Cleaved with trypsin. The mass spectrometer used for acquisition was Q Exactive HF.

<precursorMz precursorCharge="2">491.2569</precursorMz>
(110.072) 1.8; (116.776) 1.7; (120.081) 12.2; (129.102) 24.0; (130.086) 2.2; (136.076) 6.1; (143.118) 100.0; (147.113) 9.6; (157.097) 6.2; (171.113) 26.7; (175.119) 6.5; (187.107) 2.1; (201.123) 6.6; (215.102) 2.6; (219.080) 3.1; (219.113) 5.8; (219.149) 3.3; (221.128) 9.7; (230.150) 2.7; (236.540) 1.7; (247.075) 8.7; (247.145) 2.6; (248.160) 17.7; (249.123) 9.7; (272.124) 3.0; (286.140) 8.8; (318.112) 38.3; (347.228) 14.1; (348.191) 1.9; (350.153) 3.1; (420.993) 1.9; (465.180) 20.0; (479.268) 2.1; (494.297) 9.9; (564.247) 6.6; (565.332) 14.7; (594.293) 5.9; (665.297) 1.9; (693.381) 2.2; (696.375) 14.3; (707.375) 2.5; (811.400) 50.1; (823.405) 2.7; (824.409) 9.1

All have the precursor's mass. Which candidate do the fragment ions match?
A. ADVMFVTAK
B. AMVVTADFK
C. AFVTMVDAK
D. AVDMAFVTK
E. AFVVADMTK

D.

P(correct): 99%
Fragment ions: a2 at 143.12, y7 at 811.40, DMA internal at 318.11, b2 at 171.11, y1-H2O at 129.10, DMAF internal at 465.18, y2 at 248.16, y5 at 565.33, y6 at 696.38, y3 at 347.23, imm F at 120.08, y4 at 494.30, y1 at 147.11, b3 at 286.14, DM internal at 247.08, VT internal at 201.12, AF internal at 219.11, FV-CO internal at 219.15, DM-CO internal at 219.08, MAF internal at 350.15, y2-H2O at 230.15, VD internal at 215.10, FV internal at 247.15, y1-NH3 at 130.09, VD-CO internal at 187.11, FVT internal at 348.19